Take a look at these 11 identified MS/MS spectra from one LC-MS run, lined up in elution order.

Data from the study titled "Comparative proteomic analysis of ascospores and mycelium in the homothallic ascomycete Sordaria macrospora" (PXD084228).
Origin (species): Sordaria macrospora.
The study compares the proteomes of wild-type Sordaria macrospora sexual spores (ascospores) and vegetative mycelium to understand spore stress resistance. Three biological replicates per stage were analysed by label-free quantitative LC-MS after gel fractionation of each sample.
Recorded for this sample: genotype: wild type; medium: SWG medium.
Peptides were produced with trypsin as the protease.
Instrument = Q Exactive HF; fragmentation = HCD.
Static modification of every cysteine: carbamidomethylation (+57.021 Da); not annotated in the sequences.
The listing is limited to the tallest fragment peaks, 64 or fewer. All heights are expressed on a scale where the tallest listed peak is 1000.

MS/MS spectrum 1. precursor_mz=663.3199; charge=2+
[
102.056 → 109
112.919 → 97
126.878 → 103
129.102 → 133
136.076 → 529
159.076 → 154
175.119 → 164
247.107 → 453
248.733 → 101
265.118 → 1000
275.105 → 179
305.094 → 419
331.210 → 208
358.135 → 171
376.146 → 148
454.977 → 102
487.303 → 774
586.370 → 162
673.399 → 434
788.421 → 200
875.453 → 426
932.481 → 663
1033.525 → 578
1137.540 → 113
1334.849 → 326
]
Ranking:
* EYTGSDSVGVGVR (confident)
Monoisotopic mass: 1324.6259 Da | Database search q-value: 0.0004 | Species: Sordaria macrospora | Precursor neutral mass: 1324.625 Da
Marked peaks:
| m/z | ion |
|---|---|
| 102.056 | a1 |
| 136.076 | Imm-Y |
| 159.076 | internal-TG |
| 175.119 | y1 |
| 265.118 | a2 |
| 275.105 | b2-18 |
| 331.210 | y3 |
| 376.146 | b3-18 |
| 487.303 | y5 |
| 586.370 | y6 |
| 673.399 | y7 |
| 788.421 | y8 |
| 875.453 | y9 |
| 932.481 | y10 |
| 1033.525 | y11 |

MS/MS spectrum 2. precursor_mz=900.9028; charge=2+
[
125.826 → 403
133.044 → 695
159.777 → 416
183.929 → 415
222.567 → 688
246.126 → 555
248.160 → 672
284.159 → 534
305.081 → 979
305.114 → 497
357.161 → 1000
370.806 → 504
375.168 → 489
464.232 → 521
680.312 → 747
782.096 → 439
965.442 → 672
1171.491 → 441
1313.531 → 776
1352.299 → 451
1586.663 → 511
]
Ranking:
* LTCLSNM[+15.9949]DVASESETK (probable)
Monoisotopic mass: 1799.7917 Da | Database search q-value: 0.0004 | Species: Sordaria macrospora | Precursor neutral mass: 1799.791 Da
Marked peaks:
| m/z | ion |
|---|---|
| 133.044 | Imm-C(cam) |
| 248.160 | y2 |
| 357.161 | b3-18 |
| 375.168 | b3 |
| 464.232 | y4 |
| 680.312 | y6 |
| 965.442 | y9 |
| 1313.531 | y12 |
| 1586.663 | y14 |

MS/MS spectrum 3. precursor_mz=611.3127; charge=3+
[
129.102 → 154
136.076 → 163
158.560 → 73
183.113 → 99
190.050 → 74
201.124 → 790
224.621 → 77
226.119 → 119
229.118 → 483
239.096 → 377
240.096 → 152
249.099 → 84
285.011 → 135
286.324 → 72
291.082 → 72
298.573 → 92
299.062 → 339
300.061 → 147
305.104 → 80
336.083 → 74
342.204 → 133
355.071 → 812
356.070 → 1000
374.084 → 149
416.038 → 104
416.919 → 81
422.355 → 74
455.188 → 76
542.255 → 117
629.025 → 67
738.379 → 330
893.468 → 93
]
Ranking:
* DLLAPQNDNLPVHEEK (probable)
Monoisotopic mass: 1830.9112 Da | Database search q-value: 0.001 | Species: Sordaria macrospora | Precursor neutral mass: 1830.916 Da
Marked peaks:
| m/z | ion |
|---|---|
| 129.102 | y1-18 |
| 201.124 | a2 |
| 229.118 | b2 |
| 342.204 | b3 |
| 455.188 | internal-PQND |
| 542.255 | y4 |
| 738.379 | y6 |

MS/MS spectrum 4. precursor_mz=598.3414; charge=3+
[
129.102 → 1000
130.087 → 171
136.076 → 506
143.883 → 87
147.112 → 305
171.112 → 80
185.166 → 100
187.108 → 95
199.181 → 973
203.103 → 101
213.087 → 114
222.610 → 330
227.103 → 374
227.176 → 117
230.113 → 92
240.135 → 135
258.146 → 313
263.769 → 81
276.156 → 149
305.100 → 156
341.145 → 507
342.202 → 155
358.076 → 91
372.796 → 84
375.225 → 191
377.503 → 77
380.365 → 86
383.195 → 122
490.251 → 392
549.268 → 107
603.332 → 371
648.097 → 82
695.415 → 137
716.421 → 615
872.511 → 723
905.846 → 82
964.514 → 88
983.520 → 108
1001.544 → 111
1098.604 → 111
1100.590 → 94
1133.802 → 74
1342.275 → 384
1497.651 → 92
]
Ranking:
* IIKPDQPEGVLIDVEK (confident)
Monoisotopic mass: 1791.9982 Da | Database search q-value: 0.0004 | Species: Sordaria macrospora | Precursor neutral mass: 1792.002 Da
Marked peaks:
| m/z | ion |
|---|---|
| 129.102 | y1-18 |
| 130.087 | y1-17 |
| 147.112 | y1 |
| 199.181 | a2 |
| 213.087 | internal-PD |
| 227.103 | internal-PE |
| 227.176 | b2 |
| 258.146 | y2-18 |
| 276.156 | y2 |
| 341.145 | internal-PDQ |
| 342.202 | internal-LID |
| 375.225 | y3 |
| 383.195 | internal-PEGV |
| 490.251 | y4 |
| 603.332 | y5 |
| 695.415 | b6 |
| 716.421 | y6 |
| 872.511 | y8 |
| 1001.544 | y9 |
| 1098.604 | y10 |

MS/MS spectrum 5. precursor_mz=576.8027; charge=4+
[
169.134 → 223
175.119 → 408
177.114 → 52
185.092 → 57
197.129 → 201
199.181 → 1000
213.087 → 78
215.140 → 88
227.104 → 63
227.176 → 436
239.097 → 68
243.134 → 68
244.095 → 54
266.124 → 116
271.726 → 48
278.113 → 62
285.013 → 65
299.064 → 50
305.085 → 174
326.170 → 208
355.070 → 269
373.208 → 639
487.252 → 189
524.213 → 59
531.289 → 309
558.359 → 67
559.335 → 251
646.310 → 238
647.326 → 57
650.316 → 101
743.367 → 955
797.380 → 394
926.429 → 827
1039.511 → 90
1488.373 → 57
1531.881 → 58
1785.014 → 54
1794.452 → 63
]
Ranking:
* HQEEGKTPVEISILPDQIDR (probable)
Monoisotopic mass: 2303.1757 Da | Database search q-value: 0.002 | Species: Sordaria macrospora | Precursor neutral mass: 2303.182 Da
Marked peaks:
| m/z | ion |
|---|---|
| 175.119 | y1 |
| 266.124 | b2 |
| 326.170 | internal-PVE |
| 524.213 | b4 |
| 531.289 | y4 |
| 646.310 | y5 |
| 743.367 | y6 |

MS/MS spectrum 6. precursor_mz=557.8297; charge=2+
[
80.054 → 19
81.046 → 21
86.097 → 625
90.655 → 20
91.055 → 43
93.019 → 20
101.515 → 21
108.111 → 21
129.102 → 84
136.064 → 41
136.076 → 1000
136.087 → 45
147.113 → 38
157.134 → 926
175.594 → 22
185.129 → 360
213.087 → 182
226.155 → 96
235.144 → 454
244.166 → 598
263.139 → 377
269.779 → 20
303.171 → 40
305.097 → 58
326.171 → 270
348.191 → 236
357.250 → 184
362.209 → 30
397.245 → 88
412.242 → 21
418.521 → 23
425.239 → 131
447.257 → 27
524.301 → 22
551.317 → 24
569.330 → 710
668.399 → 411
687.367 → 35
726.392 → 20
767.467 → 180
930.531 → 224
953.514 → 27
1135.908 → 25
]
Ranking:
* AIYVVPDLPK (confident)
Monoisotopic mass: 1113.6434 Da | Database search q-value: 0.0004 | Species: Sordaria macrospora | Precursor neutral mass: 1113.645 Da
Marked peaks:
| m/z | ion |
|---|---|
| 86.097 | Imm-L/I |
| 129.102 | y1-18 |
| 136.076 | Imm-Y |
| 147.113 | y1 |
| 157.134 | a2 |
| 185.129 | b2 |
| 213.087 | internal-PD |
| 226.155 | y2-18 |
| 235.144 | internal-YV-28 |
| 244.166 | y2 |
| 263.139 | internal-YV |
| 326.171 | internal-PDL |
| 348.191 | b3 |
| 357.250 | y3 |
| 362.209 | internal-YVV |
| 425.239 | internal-VPDL |
| 447.257 | b4 |
| 551.317 | y5-18 |
| 569.330 | y5 |
| 668.399 | y6 |
| 767.467 | y7 |
| 930.531 | y8 |

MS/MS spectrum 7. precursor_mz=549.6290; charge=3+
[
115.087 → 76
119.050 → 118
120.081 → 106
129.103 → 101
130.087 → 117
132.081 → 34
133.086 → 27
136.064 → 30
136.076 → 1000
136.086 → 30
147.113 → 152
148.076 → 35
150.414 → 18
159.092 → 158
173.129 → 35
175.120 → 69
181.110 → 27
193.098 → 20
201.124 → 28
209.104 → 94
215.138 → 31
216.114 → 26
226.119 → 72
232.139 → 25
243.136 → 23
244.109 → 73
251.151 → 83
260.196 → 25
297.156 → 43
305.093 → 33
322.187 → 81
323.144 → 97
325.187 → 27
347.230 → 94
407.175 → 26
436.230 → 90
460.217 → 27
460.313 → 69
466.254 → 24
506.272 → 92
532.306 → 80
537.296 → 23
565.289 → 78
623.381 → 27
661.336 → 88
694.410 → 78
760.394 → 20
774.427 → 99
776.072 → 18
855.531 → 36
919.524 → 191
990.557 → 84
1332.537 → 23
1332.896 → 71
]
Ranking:
* YGWLHAPQAYISLK (confident)
Monoisotopic mass: 1645.8617 Da | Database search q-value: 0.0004 | Species: Sordaria macrospora | Precursor neutral mass: 1645.865 Da
Marked peaks:
| m/z | ion |
|---|---|
| 129.103 | y1-18 |
| 130.087 | y1-17 |
| 136.076 | Imm-Y |
| 147.113 | y1 |
| 159.092 | Imm-W |
| 173.129 | internal-IS-28 |
| 181.110 | internal-HA-28 |
| 193.098 | a2 |
| 201.124 | internal-IS |
| 209.104 | internal-HA |
| 216.114 | internal-GW-28 |
| 226.119 | internal-PQ |
| 244.109 | internal-GW |
| 251.151 | internal-LH |
| 260.196 | y2 |
| 297.156 | internal-APQ |
| 322.187 | internal-LHA |
| 347.230 | y3 |
| 407.175 | b3 |
| 460.217 | internal-PQAY |
| 460.313 | y4 |
| 623.381 | y5 |
| 694.410 | y6 |
| 919.524 | y8 |
| 990.557 | y9 |

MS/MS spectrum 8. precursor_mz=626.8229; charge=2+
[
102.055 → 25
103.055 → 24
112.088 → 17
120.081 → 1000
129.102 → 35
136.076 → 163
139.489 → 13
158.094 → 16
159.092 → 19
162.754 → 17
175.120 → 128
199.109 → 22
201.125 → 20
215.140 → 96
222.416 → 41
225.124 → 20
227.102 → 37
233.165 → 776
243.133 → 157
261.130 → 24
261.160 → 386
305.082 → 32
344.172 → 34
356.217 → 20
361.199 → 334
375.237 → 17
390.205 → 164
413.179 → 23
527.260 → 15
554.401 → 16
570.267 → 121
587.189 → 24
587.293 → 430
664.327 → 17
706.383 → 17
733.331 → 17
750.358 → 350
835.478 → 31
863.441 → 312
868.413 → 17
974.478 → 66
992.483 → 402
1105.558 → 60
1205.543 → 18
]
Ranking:
* FLELYPEWR (confident)
Monoisotopic mass: 1251.6288 Da | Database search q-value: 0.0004 | Species: Sordaria macrospora | Precursor neutral mass: 1251.631 Da
Marked peaks:
| m/z | ion |
|---|---|
| 102.055 | Imm-E |
| 112.088 | Imm-R-17 |
| 120.081 | Imm-F |
| 136.076 | Imm-Y |
| 158.094 | y1-17 |
| 159.092 | Imm-W |
| 175.120 | y1 |
| 199.109 | internal-PE-28 |
| 215.140 | internal-LE-28 |
| 225.124 | internal-LE-18 |
| 227.102 | internal-PE |
| 233.165 | a2 |
| 243.133 | internal-LE |
| 261.160 | b2 |
| 344.172 | y2-17 |
| 356.217 | internal-LEL |
| 361.199 | y2 |
| 390.205 | b3 |
| 413.179 | internal-PEW |
| 570.267 | y4-17 |
| 587.293 | y4 |
| 733.331 | y5-17 |
| 750.358 | y5 |
| 863.441 | y6 |
| 974.478 | y7-18 |
| 992.483 | y7 |
| 1105.558 | y8 |

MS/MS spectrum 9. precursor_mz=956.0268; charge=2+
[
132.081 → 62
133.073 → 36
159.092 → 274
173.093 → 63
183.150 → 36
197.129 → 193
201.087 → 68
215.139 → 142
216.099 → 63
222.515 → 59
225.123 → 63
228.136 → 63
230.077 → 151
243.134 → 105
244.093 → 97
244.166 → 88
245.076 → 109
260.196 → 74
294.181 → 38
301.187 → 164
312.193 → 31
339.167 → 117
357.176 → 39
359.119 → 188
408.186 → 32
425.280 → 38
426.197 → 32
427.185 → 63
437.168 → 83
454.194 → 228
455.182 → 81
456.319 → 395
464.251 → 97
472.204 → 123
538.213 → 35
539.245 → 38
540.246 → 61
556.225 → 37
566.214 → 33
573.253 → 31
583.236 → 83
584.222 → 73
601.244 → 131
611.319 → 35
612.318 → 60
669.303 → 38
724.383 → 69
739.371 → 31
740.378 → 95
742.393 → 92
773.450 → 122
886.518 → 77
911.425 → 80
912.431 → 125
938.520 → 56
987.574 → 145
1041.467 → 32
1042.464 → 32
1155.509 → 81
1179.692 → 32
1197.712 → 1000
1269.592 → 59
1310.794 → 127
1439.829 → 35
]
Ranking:
* ELNDELPITLSTEPVIK (confident)
Monoisotopic mass: 1910.0248 Da | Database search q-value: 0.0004 | Species: Sordaria macrospora | Precursor neutral mass: 1910.039 Da
Marked peaks:
| m/z | ion |
|---|---|
| 197.129 | internal-PV |
| 215.139 | a2 |
| 225.123 | b2-18 |
| 228.136 | internal-LN |
| 230.077 | internal-ND |
| 243.134 | b2 |
| 245.076 | internal-DE |
| 260.196 | y2 |
| 294.181 | internal-PIT-18 |
| 312.193 | internal-PIT |
| 339.167 | b3-18 |
| 357.176 | b3 |
| 359.119 | internal-NDE |
| 454.194 | b4-18 |
| 455.182 | b4-17 |
| 456.319 | y4 |
| 472.204 | b4 |
| 573.253 | a5 |
| 583.236 | b5-18 |
| 584.222 | b5-17 |
| 601.244 | b5 |
| 773.450 | y7 |
| 886.518 | y8 |
| 987.574 | y9 |
| 1179.692 | y11-18 |
| 1197.712 | y11 |
| 1310.794 | y12 |
| 1439.829 | y13 |
Looks chimeric with: EALNEFTASTGGTWELNEGDGAFYGPK [z=3] - b2 201.087, y2 244.166, y3 301.187, y4 464.251, y5 611.319, y9 911.425

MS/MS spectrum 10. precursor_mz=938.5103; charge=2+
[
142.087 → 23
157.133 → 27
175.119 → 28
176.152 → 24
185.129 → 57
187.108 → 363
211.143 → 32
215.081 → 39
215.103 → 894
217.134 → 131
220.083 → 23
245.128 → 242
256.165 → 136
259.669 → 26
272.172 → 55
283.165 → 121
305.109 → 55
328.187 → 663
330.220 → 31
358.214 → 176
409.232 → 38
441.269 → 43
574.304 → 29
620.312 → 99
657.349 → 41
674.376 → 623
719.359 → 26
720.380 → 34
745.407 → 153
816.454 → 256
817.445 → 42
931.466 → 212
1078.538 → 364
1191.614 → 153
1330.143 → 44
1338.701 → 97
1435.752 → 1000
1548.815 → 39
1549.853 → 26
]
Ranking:
* DVLLPFLFDAAPPAHPR (confident)
Monoisotopic mass: 1875.0043 Da | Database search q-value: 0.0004 | Species: Sordaria macrospora | Precursor neutral mass: 1875.006 Da
Marked peaks:
| m/z | ion |
|---|---|
| 175.119 | y1 |
| 187.108 | a2 |
| 211.143 | internal-LP |
| 215.103 | b2 |
| 217.134 | internal-PF-28 |
| 245.128 | internal-PF |
| 272.172 | y2 |
| 328.187 | b3 |
| 358.214 | internal-LPF |
| 409.232 | y3 |
| 441.269 | b4 |
| 620.312 | internal-PFLFD |
| 657.349 | y6-17 |
| 674.376 | y6 |
| 745.407 | y7 |
| 816.454 | y8 |
| 931.466 | y9 |
| 1078.538 | y10 |
| 1191.614 | y11 |
| 1338.701 | y12 |
| 1435.752 | y13 |
| 1548.815 | y14 |

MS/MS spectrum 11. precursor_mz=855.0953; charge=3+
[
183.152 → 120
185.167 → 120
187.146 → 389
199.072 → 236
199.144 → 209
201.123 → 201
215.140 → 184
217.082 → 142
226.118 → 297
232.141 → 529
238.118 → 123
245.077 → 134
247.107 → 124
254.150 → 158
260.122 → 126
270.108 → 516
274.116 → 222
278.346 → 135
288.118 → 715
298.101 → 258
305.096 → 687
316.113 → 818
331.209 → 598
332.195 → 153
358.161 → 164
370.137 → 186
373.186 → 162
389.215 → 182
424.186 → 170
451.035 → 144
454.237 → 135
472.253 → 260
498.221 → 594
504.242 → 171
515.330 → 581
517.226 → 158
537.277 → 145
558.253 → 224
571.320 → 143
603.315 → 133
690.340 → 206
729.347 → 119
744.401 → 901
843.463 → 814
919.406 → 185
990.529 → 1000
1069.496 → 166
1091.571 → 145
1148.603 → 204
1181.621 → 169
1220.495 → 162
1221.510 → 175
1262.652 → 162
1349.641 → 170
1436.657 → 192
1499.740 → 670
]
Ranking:
* GNDTVAVLEDLSSNGTFVNDAIVGR (probable)
Monoisotopic mass: 2562.2562 Da | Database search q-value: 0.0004 | Species: Sordaria macrospora | Precursor neutral mass: 2562.264 Da
Marked peaks:
| m/z | ion |
|---|---|
| 232.141 | y2 |
| 331.209 | y3 |
| 358.161 | internal-LED |
| 370.137 | b4-18 |
| 515.330 | y5 |
| 558.253 | b6 |
| 744.401 | y7 |
| 843.463 | y8 |
| 990.529 | y9 |
| 1091.571 | y10 |
| 1148.603 | y11 |
| 1262.652 | y12 |